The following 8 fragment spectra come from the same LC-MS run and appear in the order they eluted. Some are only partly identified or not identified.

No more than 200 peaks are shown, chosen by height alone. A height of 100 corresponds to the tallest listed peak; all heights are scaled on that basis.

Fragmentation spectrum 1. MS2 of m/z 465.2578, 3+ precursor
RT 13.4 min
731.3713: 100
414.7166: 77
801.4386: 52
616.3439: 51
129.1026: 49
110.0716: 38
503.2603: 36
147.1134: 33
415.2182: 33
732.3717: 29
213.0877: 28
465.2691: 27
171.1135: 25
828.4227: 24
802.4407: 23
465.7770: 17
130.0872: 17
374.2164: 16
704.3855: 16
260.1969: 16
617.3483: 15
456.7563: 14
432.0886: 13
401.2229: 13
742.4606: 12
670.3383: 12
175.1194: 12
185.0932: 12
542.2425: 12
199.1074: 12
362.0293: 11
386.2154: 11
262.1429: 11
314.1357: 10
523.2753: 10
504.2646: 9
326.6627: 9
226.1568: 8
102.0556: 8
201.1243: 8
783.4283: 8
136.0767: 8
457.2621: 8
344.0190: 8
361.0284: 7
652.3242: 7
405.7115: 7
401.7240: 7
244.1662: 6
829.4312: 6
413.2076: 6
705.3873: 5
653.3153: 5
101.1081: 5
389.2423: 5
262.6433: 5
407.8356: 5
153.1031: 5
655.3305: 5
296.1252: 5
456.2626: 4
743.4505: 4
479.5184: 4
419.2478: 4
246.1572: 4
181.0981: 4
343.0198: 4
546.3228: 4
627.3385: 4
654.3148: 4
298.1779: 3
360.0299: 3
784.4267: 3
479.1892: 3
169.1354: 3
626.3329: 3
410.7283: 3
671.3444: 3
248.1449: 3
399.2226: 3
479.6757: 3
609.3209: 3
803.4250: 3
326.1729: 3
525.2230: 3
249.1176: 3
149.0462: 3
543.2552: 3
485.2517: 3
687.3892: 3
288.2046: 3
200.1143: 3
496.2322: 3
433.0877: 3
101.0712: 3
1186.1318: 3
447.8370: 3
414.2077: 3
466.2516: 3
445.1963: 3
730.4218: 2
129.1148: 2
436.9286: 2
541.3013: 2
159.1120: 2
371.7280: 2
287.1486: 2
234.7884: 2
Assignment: [Carbamyl]-RSVHEPVQTGLK (more likely than not)
Marked peaks: 101.0712 (imm. Q) | 101.1081 (imm. K) | 102.0556 (imm. E) | 110.0716 (imm. H) | 129.1026 (y1-H2O) | 129.1148 (imm. R) | 130.0872 (y1-NH3) | 147.1134 (y1) | 159.1120 (y3^2) | 200.1143 (b1) | 201.1243 (y4-NH3^2) | 260.1969 (y2) | 262.1429 (b4^2) | 262.6433 (b4^2 isotope) | 287.1486 (b2) | 326.1729 (internal-EPV) | 326.6627 (b5^2) | 371.7280 (y7^2) | 386.2154 (b3) | 523.2753 (b4) | 546.3228 (y5) | 652.3242 (b5) | 731.3713 (b6-H2O) | 732.3717 (b6-H2O isotope) | 742.4606 (y7)

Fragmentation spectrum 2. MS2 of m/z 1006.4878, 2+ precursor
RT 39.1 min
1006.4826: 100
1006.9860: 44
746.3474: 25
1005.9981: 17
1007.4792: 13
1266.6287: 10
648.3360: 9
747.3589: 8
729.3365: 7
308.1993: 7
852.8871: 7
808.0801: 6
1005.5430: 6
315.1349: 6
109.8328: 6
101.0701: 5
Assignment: PPLPQN[Deamidated]YAQQQPSNWDK (about even)
Marked peaks: 101.0701 (imm. Q) | 308.1993 (b3) | 648.3360 (b6) | 746.3474 (y6) | 852.8871 (y14^2) | 1006.4826 (precursor^2) | 1006.9860 (precursor^2 isotope) | 1007.4792 (precursor^2 2nd isotope) | 1266.6287 (b11)

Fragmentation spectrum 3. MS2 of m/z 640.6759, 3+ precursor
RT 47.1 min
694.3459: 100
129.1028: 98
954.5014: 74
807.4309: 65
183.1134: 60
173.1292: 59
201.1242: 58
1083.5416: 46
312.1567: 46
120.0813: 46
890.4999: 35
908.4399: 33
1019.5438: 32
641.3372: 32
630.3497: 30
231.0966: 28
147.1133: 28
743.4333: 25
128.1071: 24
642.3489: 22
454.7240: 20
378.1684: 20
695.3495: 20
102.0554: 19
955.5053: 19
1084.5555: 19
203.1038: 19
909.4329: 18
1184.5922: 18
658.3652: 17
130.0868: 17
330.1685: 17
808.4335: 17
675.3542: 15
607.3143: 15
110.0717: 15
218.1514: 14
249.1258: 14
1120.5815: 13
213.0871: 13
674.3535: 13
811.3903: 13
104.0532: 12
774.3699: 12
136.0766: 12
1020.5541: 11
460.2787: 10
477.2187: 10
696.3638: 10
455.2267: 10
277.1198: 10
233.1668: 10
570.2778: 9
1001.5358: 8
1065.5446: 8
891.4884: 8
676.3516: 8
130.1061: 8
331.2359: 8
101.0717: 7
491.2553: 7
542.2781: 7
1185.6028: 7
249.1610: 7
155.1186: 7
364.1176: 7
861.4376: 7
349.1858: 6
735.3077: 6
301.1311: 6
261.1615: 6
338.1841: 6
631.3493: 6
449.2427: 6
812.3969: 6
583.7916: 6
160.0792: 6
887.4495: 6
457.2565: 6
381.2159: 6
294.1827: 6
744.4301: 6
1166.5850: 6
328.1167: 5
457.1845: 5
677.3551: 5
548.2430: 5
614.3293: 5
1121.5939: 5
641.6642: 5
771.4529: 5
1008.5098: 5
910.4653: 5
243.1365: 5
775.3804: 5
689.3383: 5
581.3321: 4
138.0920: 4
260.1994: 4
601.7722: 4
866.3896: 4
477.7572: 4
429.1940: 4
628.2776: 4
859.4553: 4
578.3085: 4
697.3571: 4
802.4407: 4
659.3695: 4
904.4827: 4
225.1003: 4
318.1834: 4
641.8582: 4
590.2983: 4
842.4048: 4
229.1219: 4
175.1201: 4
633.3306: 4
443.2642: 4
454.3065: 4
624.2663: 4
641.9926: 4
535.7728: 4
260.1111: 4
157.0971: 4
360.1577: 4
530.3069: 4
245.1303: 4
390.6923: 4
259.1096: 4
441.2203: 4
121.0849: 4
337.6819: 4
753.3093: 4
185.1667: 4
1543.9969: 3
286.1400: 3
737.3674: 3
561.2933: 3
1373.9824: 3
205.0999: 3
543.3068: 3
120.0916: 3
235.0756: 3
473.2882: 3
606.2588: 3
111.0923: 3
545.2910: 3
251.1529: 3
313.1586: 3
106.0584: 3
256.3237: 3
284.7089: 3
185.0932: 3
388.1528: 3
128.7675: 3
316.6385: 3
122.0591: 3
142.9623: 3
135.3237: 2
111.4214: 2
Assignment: no peptide assigned

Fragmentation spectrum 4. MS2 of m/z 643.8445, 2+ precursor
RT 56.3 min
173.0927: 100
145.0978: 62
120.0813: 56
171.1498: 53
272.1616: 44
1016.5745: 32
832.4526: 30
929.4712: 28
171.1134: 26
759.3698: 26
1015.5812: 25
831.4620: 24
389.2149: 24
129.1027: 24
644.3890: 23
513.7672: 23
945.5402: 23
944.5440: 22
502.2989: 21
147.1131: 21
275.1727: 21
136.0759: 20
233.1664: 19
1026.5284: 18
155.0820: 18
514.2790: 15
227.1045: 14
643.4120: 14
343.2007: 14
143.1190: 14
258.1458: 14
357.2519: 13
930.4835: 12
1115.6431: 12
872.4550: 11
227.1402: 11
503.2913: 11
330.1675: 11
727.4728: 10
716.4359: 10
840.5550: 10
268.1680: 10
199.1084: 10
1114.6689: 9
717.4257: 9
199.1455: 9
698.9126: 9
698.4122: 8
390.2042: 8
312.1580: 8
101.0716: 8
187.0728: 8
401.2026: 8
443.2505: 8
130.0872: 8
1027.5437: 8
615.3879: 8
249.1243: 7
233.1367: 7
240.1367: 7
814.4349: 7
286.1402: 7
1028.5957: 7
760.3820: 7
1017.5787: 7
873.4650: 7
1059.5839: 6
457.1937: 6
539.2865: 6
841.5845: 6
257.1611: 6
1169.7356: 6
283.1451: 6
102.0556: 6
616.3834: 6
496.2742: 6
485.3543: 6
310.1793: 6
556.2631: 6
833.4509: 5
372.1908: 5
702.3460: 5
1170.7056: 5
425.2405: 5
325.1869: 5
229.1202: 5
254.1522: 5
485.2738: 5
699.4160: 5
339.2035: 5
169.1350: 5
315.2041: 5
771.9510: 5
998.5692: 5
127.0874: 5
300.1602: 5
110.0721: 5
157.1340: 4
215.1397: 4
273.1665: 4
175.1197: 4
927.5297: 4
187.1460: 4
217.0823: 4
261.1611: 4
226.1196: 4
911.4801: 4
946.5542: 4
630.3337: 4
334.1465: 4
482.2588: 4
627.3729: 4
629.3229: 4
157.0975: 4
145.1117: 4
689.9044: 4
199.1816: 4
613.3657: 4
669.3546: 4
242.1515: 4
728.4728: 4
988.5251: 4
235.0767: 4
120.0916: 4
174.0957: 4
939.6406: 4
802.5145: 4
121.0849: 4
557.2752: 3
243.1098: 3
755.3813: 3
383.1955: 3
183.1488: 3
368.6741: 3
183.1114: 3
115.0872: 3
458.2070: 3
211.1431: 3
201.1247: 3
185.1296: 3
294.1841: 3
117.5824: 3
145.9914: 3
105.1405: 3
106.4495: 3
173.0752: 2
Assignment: LFPGLGYAASYK (almost certain)
Marked peaks: 120.0813 (imm. F) | 121.0849 (imm. F isotope) | 129.1027 (y1-H2O) | 130.0872 (y1-NH3) | 136.0759 (imm. Y) | 147.1131 (y1) | 233.1664 (a2) | 261.1611 (b2) | 310.1793 (y2) | 513.7672 (y10^2) | 539.2865 (y5) | 702.3460 (y6) | 759.3698 (y7) | 872.4550 (y8) | 873.4650 (y8 isotope) | 929.4712 (y9) | 1026.5284 (y10)

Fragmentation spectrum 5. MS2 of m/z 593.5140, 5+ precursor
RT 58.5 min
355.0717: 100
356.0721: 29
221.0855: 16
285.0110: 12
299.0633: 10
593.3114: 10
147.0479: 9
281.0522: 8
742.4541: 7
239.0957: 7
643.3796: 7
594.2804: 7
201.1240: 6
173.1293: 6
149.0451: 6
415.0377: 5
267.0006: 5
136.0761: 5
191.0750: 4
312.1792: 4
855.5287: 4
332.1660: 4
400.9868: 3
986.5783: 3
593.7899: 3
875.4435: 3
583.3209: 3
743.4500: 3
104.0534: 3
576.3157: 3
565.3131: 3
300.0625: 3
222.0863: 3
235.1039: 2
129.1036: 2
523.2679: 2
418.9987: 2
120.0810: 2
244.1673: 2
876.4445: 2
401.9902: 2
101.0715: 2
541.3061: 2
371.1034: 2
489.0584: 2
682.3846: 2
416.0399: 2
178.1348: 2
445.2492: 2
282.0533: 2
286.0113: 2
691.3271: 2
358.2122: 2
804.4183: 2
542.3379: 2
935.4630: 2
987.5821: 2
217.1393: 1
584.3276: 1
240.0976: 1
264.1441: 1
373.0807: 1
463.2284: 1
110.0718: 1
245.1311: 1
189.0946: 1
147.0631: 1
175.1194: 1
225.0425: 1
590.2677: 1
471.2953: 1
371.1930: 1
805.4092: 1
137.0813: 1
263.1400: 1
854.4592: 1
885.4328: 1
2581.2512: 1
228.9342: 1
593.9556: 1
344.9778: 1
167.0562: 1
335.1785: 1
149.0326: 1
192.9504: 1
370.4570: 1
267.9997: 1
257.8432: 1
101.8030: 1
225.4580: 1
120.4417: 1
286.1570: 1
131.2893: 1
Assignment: ERPVTVNGQIVSRPMM[Oxidation]YLALTYDHR picked at isotope +1 (about even); alternatively ERPVTVNGQIVSRPM[Oxidation]MYLALTYDHR picked at isotope +1 (about even); alternatively ERPVTVN[Deamidated]GQIVSRPM[Oxidation]MYLALTYDHR (less likely)
Marked peaks, assuming the first: 101.0715 (imm. Q) | 104.0534 (imm. M) | 110.0718 (imm. H) | 136.0761 (imm. Y) | 137.0813 (imm. Y isotope) | 175.1194 (y1) | 286.1570 (b2) | 312.1792 (y2) | 565.3131 (b5-H2O) | 583.3209 (b5) | 584.3276 (b5 isotope) | 590.2677 (y4) | 593.3114 (precursor^5) | 682.3846 (b6) | 691.3271 (y5) | 804.4183 (y6) | 875.4435 (y7) | 876.4445 (y7 isotope) | 885.4328 (y14^2)

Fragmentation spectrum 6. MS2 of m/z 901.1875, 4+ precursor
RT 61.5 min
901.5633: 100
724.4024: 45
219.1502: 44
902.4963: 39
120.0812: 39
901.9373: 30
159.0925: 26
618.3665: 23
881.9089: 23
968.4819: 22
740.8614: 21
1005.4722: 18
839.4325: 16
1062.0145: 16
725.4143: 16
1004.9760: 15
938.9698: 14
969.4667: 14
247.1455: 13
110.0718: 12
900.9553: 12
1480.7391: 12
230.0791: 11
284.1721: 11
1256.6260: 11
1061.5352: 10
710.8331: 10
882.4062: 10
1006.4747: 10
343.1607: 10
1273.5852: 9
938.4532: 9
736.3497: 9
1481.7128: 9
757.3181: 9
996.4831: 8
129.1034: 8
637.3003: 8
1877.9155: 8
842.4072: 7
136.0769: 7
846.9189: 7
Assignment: FVN[Deamidated]NIFPYHGYIHNYGAIPQTWEDPTIEHK (less likely); alternatively FVNN[Deamidated]IFPYHGYIHNYGAIPQTWEDPTIEHK (less likely); alternatively FVNNIFPYHGYIHN[Deamidated]YGAIPQTWEDPTIEHK (less likely)
The peaks do not settle the modification site.
Marked peaks, assuming the first: 110.0718 (imm. H) | 120.0812 (imm. F) | 129.1034 (y1-H2O) | 136.0769 (imm. Y) | 159.0925 (imm. W) | 219.1502 (a2) | 230.0791 (internal-N[Deamidated]N) | 247.1455 (b2) | 284.1721 (y2) | 343.1607 (internal-N[Deamidated]NI) | 724.4024 (y6) | 740.8614 (y12^2) | 757.3181 (internal-PQTWED) | 839.4325 (y7) | 968.4819 (y8) | 969.4667 (b16^2) | 996.4831 (b8) | 1004.9760 (b17^2) | 1005.4722 (b17^2 isotope)

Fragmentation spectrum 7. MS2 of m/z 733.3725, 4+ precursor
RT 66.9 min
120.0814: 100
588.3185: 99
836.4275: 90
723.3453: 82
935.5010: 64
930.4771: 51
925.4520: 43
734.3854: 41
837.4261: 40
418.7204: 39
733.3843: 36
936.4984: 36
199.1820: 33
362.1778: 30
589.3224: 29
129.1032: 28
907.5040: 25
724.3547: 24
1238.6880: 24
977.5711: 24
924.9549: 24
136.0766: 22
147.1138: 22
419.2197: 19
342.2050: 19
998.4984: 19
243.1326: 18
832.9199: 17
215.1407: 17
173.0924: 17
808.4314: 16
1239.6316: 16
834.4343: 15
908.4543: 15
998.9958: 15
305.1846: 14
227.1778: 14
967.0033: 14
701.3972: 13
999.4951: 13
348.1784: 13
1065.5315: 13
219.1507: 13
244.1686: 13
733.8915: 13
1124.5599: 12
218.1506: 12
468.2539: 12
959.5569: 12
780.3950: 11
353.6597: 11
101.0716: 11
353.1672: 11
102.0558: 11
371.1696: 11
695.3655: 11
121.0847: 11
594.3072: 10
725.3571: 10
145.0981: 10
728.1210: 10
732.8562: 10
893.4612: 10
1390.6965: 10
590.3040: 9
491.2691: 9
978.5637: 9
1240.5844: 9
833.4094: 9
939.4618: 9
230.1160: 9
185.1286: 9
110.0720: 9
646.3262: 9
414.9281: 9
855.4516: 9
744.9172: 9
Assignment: PRPNEELVFGQTFTDHM[Oxidation]LTIPWSAK (highly likely)
Marked peaks: 101.0716 (imm. Q) | 102.0558 (imm. E) | 110.0720 (imm. H) | 120.0814 (imm. F) | 121.0847 (imm. F isotope) | 129.1032 (y1-H2O) | 147.1138 (y1) | 215.1407 (internal-LT) | 218.1506 (y2) | 230.1160 (internal-QT) | 305.1846 (y3) | 342.2050 (y6-H2O^2) | 353.1672 (b6-H2O^2) | 353.6597 (b6-NH3^2) | 362.1778 (b6^2) | 418.7204 (b7^2) | 419.2197 (b7^2 isotope) | 468.2539 (b8^2) | 491.2691 (y4) | 588.3185 (y5) | 589.3224 (y5 isotope) | 594.3072 (b5) | 701.3972 (y6) | 723.3453 (b6) | 724.3547 (b6 isotope) | 725.3571 (b6 2nd isotope) | 808.4314 (a7) | 836.4275 (b7) | 837.4261 (b7 isotope) | 907.5040 (a8) | 924.9549 (y16^2) | 925.4520 (y16^2 isotope) | 935.5010 (b8) | 936.4984 (b8 isotope) | 998.4984 (y17^2) | 998.9958 (y17^2 isotope) | 999.4951 (y17^2 2nd isotope) | 1065.5315 (b9-NH3)

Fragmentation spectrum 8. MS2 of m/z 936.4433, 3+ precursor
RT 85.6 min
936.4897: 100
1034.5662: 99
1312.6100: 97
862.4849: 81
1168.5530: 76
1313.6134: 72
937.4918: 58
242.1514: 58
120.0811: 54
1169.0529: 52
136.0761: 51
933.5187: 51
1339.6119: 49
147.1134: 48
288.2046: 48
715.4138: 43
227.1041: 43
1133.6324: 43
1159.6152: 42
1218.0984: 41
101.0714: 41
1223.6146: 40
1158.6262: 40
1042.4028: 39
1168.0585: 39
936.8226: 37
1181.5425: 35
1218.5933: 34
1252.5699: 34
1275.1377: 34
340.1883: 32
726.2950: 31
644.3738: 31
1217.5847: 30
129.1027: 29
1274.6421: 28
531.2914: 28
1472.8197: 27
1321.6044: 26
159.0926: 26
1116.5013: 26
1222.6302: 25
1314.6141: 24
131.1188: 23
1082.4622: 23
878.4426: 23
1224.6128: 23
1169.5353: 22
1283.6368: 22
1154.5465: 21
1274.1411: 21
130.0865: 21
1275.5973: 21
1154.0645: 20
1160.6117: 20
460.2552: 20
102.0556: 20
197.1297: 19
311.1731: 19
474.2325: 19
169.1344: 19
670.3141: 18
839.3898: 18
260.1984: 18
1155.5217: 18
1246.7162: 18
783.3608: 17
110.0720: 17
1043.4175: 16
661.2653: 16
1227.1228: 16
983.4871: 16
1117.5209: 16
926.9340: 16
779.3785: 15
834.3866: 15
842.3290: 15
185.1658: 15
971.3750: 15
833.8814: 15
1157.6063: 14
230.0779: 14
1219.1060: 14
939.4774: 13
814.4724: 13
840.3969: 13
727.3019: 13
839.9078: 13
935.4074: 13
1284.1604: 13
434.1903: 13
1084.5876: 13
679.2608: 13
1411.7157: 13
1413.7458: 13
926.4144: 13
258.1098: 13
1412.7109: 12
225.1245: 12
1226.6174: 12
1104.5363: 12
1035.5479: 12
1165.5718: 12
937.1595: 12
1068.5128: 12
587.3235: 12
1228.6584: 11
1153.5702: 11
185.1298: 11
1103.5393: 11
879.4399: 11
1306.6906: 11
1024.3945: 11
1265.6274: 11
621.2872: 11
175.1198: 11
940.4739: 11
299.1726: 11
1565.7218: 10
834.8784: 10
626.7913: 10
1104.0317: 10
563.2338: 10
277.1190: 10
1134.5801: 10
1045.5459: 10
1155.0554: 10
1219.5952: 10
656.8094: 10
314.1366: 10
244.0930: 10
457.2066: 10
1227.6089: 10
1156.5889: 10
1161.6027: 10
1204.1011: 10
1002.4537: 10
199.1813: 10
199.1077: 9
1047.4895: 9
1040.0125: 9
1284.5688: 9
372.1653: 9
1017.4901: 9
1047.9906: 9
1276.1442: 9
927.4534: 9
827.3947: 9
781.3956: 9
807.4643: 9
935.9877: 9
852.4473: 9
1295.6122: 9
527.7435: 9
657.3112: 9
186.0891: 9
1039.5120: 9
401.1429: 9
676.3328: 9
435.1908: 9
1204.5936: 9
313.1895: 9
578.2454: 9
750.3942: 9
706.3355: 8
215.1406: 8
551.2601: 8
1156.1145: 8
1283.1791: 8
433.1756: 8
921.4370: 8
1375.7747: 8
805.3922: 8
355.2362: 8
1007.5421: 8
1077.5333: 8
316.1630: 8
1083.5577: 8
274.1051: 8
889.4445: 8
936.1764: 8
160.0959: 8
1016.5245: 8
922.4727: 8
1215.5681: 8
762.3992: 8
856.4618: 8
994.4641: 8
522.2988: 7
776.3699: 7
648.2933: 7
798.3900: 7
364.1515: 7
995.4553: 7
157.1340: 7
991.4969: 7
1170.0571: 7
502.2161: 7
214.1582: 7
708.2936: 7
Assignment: ESDFEAYEALQIVPVNYIYEN[Deamidated]GDK (highly likely)
Marked peaks: 101.0714 (imm. Q) | 102.0556 (a1) | 120.0811 (imm. F) | 129.1027 (y1-H2O) | 130.0865 (y1-NH3) | 136.0761 (imm. Y) | 147.1134 (y1) | 311.1731 (internal-PVN) | 313.1895 (internal-ALQ) | 355.2362 (internal-LQI) | 364.1515 (internal-EAY) | 434.1903 (y4) | 435.1908 (internal-AYEA) | 563.2338 (y5) | 587.3235 (internal-PVNYI) | 648.2933 (y11-NH3^2) | 656.8094 (y11^2) | 657.3112 (y11^2 isotope) | 679.2608 (b6) | 706.3355 (y12^2) | 708.2936 (y6-H2O) | 726.2950 (y6) | 727.3019 (y6 isotope) | 839.3898 (y7) | 840.3969 (y7 isotope) | 842.3290 (b7) | 971.3750 (b8) | 983.4871 (y17^2) | 1002.4537 (y8) | 1024.3945 (b9-H2O) | 1042.4028 (b9) | 1116.5013 (y9) | 1215.5681 (y10) | 1312.6100 (y11) | 1313.6134 (y11 isotope) | 1314.6141 (y11 2nd isotope) | 1339.6119 (y23^2)

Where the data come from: Biological source: Saccharomyces cerevisiae. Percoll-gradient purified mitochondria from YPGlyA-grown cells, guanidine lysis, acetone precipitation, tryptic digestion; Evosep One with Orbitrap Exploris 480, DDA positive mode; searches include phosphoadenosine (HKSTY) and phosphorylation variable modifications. Conditions of this sample: material: mitochondria; genotype: wild type; method: Orbitrap Exploris 480, DDA positive mode. Enzymatic digestion was performed using trypsin. Spectra were acquired by HCD fragmentation.